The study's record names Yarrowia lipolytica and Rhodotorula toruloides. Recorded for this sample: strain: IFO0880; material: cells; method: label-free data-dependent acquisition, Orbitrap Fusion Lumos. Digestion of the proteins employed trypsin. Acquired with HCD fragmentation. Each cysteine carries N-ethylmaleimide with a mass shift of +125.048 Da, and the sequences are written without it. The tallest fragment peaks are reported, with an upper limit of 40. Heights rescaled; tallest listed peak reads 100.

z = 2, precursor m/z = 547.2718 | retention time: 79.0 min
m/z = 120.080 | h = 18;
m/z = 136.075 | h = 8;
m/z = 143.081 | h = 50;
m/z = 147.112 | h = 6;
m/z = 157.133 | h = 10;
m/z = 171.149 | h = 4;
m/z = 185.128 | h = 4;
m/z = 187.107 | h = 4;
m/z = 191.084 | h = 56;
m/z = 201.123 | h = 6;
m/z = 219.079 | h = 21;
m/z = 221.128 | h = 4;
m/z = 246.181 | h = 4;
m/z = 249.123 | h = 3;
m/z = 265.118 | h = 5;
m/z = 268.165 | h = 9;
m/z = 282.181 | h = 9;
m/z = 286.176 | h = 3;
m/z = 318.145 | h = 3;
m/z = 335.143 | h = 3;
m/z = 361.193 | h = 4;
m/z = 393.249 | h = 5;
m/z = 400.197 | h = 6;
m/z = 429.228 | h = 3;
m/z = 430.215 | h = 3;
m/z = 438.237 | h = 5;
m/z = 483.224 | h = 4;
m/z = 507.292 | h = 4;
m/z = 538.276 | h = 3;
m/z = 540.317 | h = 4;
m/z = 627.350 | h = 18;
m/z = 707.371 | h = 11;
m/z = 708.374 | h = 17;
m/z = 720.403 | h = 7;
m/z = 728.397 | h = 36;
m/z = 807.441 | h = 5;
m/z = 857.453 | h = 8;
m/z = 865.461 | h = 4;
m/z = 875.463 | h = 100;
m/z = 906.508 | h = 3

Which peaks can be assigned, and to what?
120.080	Imm-F
147.112	y1
191.084	a2
219.079	b2
221.128	int(FT-CO)
246.181	y2
249.123	int(FT)
393.249	y3
429.228	y7-H2O++
438.237	y7++
483.224	int(FTSF)
540.317	y4
627.350	y5
728.397	y6
857.453	y7-H2O
875.463	y7

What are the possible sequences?
#1 SMFTSFFVK [very high]

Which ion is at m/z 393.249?
You are looking at y3 at m/z 393.249, which corresponds to the last 3 residues (FVK), charge 1+.

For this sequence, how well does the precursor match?
The calculated m/z comes out at 547.2730, for an error of -2.2 ppm.

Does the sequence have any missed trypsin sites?
None present.